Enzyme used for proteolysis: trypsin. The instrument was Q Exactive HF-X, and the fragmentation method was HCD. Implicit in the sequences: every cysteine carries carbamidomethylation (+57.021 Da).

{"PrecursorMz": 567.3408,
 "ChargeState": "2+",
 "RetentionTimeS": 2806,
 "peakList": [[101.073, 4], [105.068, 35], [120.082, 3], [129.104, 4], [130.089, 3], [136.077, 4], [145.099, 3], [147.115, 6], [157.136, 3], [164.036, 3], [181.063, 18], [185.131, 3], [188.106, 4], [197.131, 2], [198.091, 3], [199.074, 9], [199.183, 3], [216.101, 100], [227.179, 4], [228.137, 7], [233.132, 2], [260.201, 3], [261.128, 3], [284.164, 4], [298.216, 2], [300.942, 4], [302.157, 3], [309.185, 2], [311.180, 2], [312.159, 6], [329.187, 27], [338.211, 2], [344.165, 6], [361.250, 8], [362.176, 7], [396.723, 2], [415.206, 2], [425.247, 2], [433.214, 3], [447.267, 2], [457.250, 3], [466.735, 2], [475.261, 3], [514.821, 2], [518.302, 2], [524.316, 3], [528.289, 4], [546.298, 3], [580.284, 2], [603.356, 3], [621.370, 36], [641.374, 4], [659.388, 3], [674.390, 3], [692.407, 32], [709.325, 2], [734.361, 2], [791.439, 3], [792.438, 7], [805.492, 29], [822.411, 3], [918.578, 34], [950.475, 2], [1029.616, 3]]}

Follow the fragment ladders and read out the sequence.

Precursor record: m/z 567.3408 | charge 2+ | neutral mass 1132.667 Da.

y series (read from the C-terminus; start 19.018, water plus a proton):
y1 147.115: +128.097 = K
y2 260.201: +113.086 = L/I
y3 361.250: +101.049 = T
y4 524.316: +163.066 = Y
y5 621.370: +97.054 = P
y6 692.407: +71.037 = A
y7 805.492: +113.085 = L/I
y8 918.578: +113.086 = L/I
Going from the last y ion to the whole peptide (MH+): 215.10 = maybe N + T, or Q + S; order not shown

b-ion series, N-terminus onward, starting at 1.007 (a proton):
b2 216.101: +215.094 = maybe N + T, or Q + S; order not shown
b3 329.187: +113.086 = L/I

Combined: (215.094 Da)LLAPYTLK. These steps give only the mass of each gap. Read L as L or I.

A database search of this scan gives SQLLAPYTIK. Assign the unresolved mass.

- SQ: calculated 215.091, observed 215.094
Peptide mass: 1132.649 Da (calculated).

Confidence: very strong, 99%
Peaks accounted for:
101.073,immonium Q
129.104,y1-H2O
130.089,y1-NH3
136.077,immonium Y
147.115,y1
188.106,a2
198.091,b2-H2O
199.074,b2-NH3
199.183,internal LL-CO
216.101,b2
227.179,internal LL
233.132,internal PY-CO
260.201,y2
261.128,internal PY
298.216,internal LLA
312.159,b3-NH3
329.187,b3
344.165,internal PYT-H2O
361.250,y3
362.176,internal PYT
425.247,b4-NH3
433.214,internal APYT
475.261,internal PYTI
514.821,y9-H2O 2+
524.316,y4
603.356,y5-H2O
621.370,y5
674.390,y6-H2O
692.407,y6
805.492,y7
918.578,y8
1029.616,y9-NH3
Probable second peptide in the scan: ALQLEFEER, 2+, precursor 567.80. Ions: b2 185.131, y4 580.284, y5 709.325, y6 822.411, y7 950.475